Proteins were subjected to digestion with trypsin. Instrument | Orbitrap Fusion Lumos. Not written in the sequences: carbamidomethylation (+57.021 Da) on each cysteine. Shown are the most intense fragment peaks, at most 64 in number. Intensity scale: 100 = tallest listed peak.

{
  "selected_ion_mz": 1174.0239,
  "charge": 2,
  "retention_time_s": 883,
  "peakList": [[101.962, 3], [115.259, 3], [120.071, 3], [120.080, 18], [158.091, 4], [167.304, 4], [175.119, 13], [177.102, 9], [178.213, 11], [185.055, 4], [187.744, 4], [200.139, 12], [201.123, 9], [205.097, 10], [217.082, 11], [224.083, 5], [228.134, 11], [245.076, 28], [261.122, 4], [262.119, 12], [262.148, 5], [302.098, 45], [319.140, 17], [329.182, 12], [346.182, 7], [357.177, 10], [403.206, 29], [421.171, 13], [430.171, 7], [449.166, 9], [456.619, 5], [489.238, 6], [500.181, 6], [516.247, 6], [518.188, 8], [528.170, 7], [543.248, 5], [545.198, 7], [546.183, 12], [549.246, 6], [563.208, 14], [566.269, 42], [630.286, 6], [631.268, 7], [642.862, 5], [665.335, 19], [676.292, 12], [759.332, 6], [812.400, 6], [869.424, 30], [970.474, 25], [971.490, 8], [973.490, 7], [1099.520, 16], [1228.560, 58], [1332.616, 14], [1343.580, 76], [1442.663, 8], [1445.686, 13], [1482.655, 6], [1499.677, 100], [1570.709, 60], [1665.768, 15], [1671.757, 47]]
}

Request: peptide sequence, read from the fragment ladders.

Converting the precursor at m/z 1174.0239 (2+) to neutral mass gives 2346.033 Da.

y ladder, read from the C-terminal end, beginning with water plus a proton (19.018):
y1 175.119: +156.101 = R
y3 346.182: +171.063 = possibly G + N (order not shown)
y4 403.206: +57.024 = G
y5 566.269: +163.063 = Y
y6 665.335: +99.066 = V
y7 812.400: +147.065 = F
y8 869.424: +57.024 = G
y9 970.474: +101.050 = T
y10 1099.520: +129.046 = E
y11 1228.560: +129.040 = E
y12 1343.580: +115.020 = D
y13 1442.663: +99.083 = V
y14 1499.677: +57.014 = G
y15 1570.709: +71.032 = A
y16 1671.757: +101.048 = T
End of the y ladder to MH+: 675.28 = a gap of unknown composition

b ladder, read from the N-terminal end, beginning with a proton (1.007):
b2 245.076: +244.069 = possibly D + E, or M(+15.99) + P (order not shown)
b3 302.098: +57.022 = G
b4 449.166: +147.068 = F
b5 563.208: +114.042 = N
b6 676.292: +113.084 = L/I

The steps fix (244.069 Da)GFNLTAGVDEETGFVYG(171.063 Da)R, where a mass stands for residues that they leave open. L is written for L/I.

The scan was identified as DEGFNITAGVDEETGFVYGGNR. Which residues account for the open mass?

The gap of 244.069 is DE, calculated 244.070.
The gap of 171.063 is GN, calculated 171.064.
Its calculated mass is 2346.040 Da, and the precursor gives 2346.033.

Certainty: firm
Fragment matches: 120.080 imm F, 158.091 y1-17, 175.119 y1, 177.102 internal GF-28, 200.139 internal NI-28, 205.097 internal GF, 217.082 a2, 228.134 internal NI, 245.076 b2, 262.119 internal FN, 302.098 b3, 319.140 internal GFN, 329.182 internal NIT, 346.182 y3, 403.206 y4, 421.171 a4, 449.166 b4, 545.198 b5-18, 546.183 b5-17, 549.246 y5-17, 563.208 b5, 566.269 y5, 665.335 y6, 676.292 b6, 759.332 b7-18, 812.400 y7, 869.424 y8, 970.474 y9, 1099.520 y10, 1228.560 y11, 1343.580 y12, 1442.663 y13, 1482.655 y14-17, 1499.677 y14, 1570.709 y15, 1671.757 y16